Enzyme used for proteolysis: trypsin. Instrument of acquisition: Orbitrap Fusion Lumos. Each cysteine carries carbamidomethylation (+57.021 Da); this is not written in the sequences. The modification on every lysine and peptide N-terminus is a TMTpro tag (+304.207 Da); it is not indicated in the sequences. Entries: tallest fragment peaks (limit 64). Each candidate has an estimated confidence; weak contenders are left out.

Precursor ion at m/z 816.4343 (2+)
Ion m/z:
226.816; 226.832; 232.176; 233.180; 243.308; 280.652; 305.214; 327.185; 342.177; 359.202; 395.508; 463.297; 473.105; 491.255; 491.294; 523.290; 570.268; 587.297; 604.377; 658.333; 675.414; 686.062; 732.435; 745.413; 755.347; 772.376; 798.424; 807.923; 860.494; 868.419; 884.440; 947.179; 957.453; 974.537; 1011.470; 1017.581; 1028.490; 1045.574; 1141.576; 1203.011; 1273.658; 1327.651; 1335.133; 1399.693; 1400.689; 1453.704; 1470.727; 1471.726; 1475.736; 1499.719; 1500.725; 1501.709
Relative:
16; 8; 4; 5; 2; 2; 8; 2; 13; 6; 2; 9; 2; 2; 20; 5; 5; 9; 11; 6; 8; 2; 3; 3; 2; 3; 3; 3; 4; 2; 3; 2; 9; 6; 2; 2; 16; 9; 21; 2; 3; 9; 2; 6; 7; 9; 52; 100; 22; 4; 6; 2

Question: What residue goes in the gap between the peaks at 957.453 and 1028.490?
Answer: The two peaks differ by 71.037; this matches alanine (A), residue mass 71.037.

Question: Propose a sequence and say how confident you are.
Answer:
* WLAGQNAPMPSR | 99%

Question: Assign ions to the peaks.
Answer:
359.202: y3
587.297: y5
658.333: y6
772.376: y7
957.453: y9
1028.490: y10
1141.576: y11
491.294: b1
604.377: b2
675.414: b3
732.435: b4
860.494: b5
974.537: b6
1045.574: b7
1273.658: b9
342.177: y3-NH3
570.268: y5-NH3
755.347: y7-NH3
1011.470: y10-NH3
463.297: a1
1017.581: a7
807.923: p-NH3^2+
305.214: intact tag

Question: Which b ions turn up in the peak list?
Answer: b1, b2, b3, b4, b5, b6, b7 and b9.

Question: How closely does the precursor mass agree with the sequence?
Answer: By calculation the m/z is 816.4360, which means an error of -2.1 ppm.

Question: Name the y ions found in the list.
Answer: y3, y5, y6, y7, y9, y10 and y11.

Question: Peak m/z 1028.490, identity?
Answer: At m/z 1028.490: y10, corresponding to the last 10 residues (AGQNAPMPSR), charge 1+.